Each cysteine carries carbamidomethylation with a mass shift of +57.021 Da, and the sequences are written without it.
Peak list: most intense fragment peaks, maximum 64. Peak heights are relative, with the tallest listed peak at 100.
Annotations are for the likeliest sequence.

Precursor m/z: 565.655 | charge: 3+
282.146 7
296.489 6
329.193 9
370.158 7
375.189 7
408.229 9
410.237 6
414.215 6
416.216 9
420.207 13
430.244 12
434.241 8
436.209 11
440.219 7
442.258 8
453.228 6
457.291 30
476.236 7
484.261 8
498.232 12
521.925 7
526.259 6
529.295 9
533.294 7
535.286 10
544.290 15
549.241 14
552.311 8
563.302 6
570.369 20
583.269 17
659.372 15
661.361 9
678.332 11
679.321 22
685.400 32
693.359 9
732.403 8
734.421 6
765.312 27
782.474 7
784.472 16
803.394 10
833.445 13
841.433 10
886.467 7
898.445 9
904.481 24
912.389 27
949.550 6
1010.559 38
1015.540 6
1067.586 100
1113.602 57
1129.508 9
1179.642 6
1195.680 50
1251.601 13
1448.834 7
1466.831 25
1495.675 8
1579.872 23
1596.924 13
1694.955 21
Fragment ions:
mz,ion
329.19,y(3) +GPR
457.29,y(4) +K
570.37,y(5) +L
784.47,y(7) +VD
1067.59,y(10) +GPE
1195.68,y(11) +K
1466.83,y(14) +GTL
685.40,b(7)
1010.56,b(10) +PEV
563.30,b(11)^2+ +D
1448.83,y(14)-18
1694.96,prec
Proposed sequence: VEGTLKGPEVDLKGPR
Estimated confidence: confident
Mods: none; Calculated monoisotopic mass: 1693.9363 Da; Intensity explained: 37%; Cleavages seen: 9 of 15; Observed mass: 1693.943 Da; Order taken from the database: V1-E2, G3-L5, P8-E9, G14-R16

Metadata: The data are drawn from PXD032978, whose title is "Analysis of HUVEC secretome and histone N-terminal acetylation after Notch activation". Source species: Homo sapiens. Sample conditions: strain: HUVEC; method: timsTOF Pro DDA-PASEF positive mode, C18 nanoLC. Cleaved with trypsin.